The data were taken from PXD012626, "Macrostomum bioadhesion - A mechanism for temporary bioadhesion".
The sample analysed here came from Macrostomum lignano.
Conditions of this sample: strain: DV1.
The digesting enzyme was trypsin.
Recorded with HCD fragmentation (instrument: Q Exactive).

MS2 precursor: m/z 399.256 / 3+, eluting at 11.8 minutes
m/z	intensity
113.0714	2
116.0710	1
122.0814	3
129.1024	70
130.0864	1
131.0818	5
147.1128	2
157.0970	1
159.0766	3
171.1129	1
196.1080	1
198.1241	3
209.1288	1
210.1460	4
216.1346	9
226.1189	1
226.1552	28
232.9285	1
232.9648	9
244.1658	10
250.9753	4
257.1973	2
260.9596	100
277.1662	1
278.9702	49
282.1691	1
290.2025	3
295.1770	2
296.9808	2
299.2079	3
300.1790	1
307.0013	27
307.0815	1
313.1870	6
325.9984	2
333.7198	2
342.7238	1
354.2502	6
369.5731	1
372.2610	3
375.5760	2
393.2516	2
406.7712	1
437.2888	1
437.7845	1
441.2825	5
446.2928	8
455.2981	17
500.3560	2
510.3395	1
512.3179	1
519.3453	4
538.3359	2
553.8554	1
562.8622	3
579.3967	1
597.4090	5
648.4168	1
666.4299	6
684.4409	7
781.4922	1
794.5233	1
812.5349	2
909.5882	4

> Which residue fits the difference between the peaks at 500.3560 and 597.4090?
The difference is 97.0530, which corresponds to proline (P), residue mass 97.0528.

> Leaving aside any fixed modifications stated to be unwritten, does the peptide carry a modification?
No, none to report.

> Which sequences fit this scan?
ASKPKSPKKPK - 99%

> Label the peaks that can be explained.
mz,ion
129.1024,y1-H2O
130.0864,y1-NH3
131.0818,a2
147.1128,y1
159.0766,b2
226.1552,y2-H2O
244.1658,y2
295.1770,internal SKP-H2O
299.2079,y5^2+
300.1790,b6^2+
313.1870,internal SKP
333.7198,y6-H2O^2+
342.7238,y6^2+
354.2502,y3-H2O
372.2610,y3
375.5760,y10^3+
393.2516,precursor-H2O^3+
406.7712,y7^2+
441.2825,internal SKPK
446.2928,y8-H2O^2+
455.2981,y8^2+
500.3560,y4
510.3395,y9-H2O^2+
512.3179,b5
519.3453,y9^2+
538.3359,internal PKSPK
553.8554,y10-H2O^2+
562.8622,y10^2+
597.4090,y5
666.4299,y6-H2O
684.4409,y6
794.5233,y7-H2O
812.5349,y7
909.5882,y8